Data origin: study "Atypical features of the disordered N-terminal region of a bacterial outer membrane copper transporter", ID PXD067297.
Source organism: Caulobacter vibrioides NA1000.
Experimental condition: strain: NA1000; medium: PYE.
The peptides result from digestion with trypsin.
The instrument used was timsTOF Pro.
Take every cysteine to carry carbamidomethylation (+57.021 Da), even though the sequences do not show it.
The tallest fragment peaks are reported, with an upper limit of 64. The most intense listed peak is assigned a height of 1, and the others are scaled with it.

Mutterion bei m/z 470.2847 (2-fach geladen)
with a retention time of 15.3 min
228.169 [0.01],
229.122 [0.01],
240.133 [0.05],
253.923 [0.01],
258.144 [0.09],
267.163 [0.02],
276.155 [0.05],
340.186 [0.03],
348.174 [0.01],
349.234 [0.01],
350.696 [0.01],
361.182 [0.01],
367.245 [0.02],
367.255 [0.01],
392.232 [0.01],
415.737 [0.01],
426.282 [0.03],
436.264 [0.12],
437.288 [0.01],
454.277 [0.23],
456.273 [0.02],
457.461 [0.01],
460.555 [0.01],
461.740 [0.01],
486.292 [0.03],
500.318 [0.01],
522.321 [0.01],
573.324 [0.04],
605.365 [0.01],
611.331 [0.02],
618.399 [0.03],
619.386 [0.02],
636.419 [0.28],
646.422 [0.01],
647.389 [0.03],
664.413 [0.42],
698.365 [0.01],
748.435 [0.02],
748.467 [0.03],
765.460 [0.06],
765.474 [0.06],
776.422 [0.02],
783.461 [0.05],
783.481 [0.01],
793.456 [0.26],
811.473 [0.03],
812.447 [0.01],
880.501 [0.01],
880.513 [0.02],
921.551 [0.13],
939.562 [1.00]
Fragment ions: 276.155 is y2+ +EK | 486.292 is y4+ +PI | 573.324 is y5+ +S | 783.461 is y7+ +PL | 392.232 is y7++ | 367.245 is b3+ +RPL | 454.277 is b4+ +S | 664.413 is b6+ +PI | 793.456 is b7+ +E | 258.144 is y2-H2O+ | 349.234 is b3-H2O+ | 436.264 is b4-H2O+ | 267.163 is b5-H2O++ | 647.389 is b6-NH3+ | 426.282 is a4+ | 636.419 is a6+ | 765.460 is a7+ | 939.562 is precursor+ | 340.186 is int PIE
Call: RPLSPIEK, high
Mods: none | Chemical formula: C42H74N12O12 | Theoretical neutral mass: 938.5549 Da | Error: -0.1 ppm | Matched intensity: 80% | Cleavages seen: 5 of 7 | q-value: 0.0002 | Protein: Homoserine kinase (thrB, B8H4W6) | Residues: 256-263 | Species: Caulobacter vibrioides | Observed mass: 938.555 Da